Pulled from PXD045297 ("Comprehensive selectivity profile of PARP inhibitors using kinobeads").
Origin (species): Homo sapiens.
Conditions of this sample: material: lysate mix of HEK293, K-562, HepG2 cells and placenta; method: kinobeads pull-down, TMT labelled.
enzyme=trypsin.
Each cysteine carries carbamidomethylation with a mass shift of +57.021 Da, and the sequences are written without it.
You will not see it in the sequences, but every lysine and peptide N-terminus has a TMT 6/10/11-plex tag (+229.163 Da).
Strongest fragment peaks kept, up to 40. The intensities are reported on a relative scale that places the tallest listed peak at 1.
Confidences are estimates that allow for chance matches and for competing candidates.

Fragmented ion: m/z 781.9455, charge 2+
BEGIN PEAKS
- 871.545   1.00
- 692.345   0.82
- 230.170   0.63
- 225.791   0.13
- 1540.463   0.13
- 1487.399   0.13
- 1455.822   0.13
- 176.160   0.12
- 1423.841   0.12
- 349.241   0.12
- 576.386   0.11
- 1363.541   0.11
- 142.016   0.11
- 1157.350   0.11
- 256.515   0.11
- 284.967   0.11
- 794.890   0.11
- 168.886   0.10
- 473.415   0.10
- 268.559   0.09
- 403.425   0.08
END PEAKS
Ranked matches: {"FAEDPPTSLK": "35%", "other": "65%"}
Measured neutral mass: 1561.876 Da
Peaks accounted for:
y3: 576.386
y6: 871.545
b4: 692.345
a1: 349.241
whole tag: 230.170